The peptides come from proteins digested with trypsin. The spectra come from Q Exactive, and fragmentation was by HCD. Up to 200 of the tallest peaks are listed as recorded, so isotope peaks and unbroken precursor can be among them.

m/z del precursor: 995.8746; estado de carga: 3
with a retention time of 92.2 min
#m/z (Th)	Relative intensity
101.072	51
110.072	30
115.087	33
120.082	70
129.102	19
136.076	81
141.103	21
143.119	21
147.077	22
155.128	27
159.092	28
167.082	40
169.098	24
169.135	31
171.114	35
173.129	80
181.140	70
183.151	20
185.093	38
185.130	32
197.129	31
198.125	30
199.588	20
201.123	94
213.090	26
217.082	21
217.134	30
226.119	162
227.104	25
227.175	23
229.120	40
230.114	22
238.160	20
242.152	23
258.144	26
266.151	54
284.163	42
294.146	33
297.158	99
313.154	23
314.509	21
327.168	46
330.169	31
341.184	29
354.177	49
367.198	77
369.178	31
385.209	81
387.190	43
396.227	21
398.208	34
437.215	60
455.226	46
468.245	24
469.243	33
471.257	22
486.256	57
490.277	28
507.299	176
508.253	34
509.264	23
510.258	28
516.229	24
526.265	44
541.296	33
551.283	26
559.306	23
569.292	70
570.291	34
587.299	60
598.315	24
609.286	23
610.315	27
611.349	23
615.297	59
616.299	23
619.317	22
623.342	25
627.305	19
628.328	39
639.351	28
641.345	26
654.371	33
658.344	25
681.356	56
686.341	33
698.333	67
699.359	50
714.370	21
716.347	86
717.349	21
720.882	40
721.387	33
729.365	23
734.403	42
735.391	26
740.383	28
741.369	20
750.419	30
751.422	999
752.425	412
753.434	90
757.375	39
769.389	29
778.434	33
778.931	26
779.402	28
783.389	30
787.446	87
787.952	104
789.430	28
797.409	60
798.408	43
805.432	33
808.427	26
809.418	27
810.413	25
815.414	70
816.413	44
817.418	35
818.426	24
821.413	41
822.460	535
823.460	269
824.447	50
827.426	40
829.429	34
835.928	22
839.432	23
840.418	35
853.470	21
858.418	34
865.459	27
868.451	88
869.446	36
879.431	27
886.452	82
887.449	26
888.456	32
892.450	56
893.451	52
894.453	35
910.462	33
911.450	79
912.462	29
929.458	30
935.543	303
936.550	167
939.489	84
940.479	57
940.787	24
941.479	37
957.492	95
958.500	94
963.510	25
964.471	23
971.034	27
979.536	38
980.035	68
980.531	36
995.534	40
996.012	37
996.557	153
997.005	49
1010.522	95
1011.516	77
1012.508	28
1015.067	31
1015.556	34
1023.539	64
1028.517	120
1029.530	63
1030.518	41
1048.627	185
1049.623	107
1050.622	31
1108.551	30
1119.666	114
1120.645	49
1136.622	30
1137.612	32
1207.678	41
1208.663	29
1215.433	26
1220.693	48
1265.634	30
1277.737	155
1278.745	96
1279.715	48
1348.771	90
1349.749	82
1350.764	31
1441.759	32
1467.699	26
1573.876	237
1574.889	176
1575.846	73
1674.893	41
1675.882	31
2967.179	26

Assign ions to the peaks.
181.14 (y1 +R(+6.02)); 507.30 (y4 +PTQ); 654.37 (y5 +F); 751.42 (y6 +P); 822.46 (y7 +A); 935.54 (y8 +L); 1048.63 (y9 +L); 1119.67 (y10 +A); 1277.74 (y12 +GT); 1348.77 (y13 +A); 1573.88 (y15 +PQ); 787.45 (y15++); 979.54 (y19++); 1015.07 (y20++ +A); 201.12 (b2 +TV); 330.17 (b3 +E); 587.30 (b6 +SGL); 716.35 (b7 +E); 815.41 (b8 +V); 886.45 (b9 +A); 957.49 (b10 +A); 1028.52 (b11 +A); 490.28 (y4-NH3); 734.40 (y6-NH3); 805.43 (y7-NH3); 778.43 (y15-H2O++); 971.03 (y19-NH3++); 569.29 (b6-H2O); 698.33 (b7-H2O); 797.41 (b8-H2O); 868.45 (b9-H2O); 939.49 (b10-H2O); 1010.52 (b11-H2O); 173.13 (a2); 141.10 (internal AP-CO); 143.12 (internal GL-CO); 167.08 (internal PS-H2O); 169.10 (internal AP); 171.11 (internal GL); 185.09 (internal PS); 185.13 (internal AL); 198.13 (internal PQ-CO); 217.08 (internal ES); 226.12 (internal PQ); 227.18 (internal LL); 229.12 (internal VE); 230.11 (internal TQ); 242.15 (internal VAA); 258.14 (internal SGL); 266.15 (internal PSV-H2O); 284.16 (internal PSV); 297.16 (internal PQA); 327.17 (internal TPQ); 354.18 (internal PQAG); 385.21 (internal PSVT); 387.19 (internal ESGL); 398.21 (internal TPQA); 455.23 (internal PQAGT); 526.27 (internal PQAGTA); 101.07 (imm(Q)); 120.08 (imm(F)); 570.29 (b6-H2O M+1); 717.35 (b7 M+1); 752.43 (y6 M+1); 753.43 (y6 M+2); 778.93 (y15-H2O++ M+1); 787.95 (y15++ M+1); 798.41 (b8-H2O M+1); 816.41 (b8 M+1); 817.42 (b8 M+2); 818.43 (b8 M+3); 823.46 (y7 M+1); 887.45 (b9 M+1); 936.55 (y8 M+1); 958.50 (b10 M+1); 980.04 (y19++ M+1); 980.53 (y19++ M+2); 1011.52 (b11-H2O M+1); 1049.62 (y9 M+1); 1050.62 (y9 M+2); 1278.75 (y12 M+1); 1574.89 (y15 M+1)

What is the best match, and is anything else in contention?
TVESGLEVAAAPSVTPQAGTALLAPFPTQR(+6.02) [0.98]

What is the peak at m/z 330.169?
The peak at m/z 330.169 comes from b3, that is, the first 3 residues (TVE), charge 1+.

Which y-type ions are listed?
y1, y4, y5, y6, y7, y8, y9, y10, y12, y13, y15, y19 and y20.

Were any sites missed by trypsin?
Missed cleavages: none.

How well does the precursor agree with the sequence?
The deviation from the calculated m/z of 995.8711 is +3.5 ppm.